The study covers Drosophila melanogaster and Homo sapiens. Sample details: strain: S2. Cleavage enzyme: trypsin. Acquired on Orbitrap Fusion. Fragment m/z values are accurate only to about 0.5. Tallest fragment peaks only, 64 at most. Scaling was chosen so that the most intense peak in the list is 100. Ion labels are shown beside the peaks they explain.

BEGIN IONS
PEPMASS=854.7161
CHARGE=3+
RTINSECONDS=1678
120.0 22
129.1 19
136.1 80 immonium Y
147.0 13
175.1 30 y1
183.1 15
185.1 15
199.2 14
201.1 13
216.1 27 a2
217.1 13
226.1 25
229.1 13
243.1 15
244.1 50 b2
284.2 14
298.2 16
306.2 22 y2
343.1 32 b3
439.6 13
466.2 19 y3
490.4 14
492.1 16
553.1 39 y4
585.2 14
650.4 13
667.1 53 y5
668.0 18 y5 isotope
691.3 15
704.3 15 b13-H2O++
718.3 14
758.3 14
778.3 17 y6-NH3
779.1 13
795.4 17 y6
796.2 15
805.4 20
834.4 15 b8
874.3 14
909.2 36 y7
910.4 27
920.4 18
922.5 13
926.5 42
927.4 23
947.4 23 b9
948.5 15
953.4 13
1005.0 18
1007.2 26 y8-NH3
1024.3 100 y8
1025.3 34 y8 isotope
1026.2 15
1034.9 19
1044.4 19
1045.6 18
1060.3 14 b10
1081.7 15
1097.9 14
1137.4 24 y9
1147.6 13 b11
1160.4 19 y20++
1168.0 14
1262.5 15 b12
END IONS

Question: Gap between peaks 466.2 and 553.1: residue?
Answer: A difference of 86.9 is observed; it matches serine (S), residue mass 87.0.

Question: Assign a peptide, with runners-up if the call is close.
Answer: NEVDPAHALLSDYIDNQNSC[+57.0215]MR (99%)

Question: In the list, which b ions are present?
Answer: b2, b3, b8, b9, b10, b11 and b12.

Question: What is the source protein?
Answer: 26S proteasome non-ATPase regulatory subunit 2 (Rpn1, Q9VW54, Drosophila melanogaster), residues 453 to 474.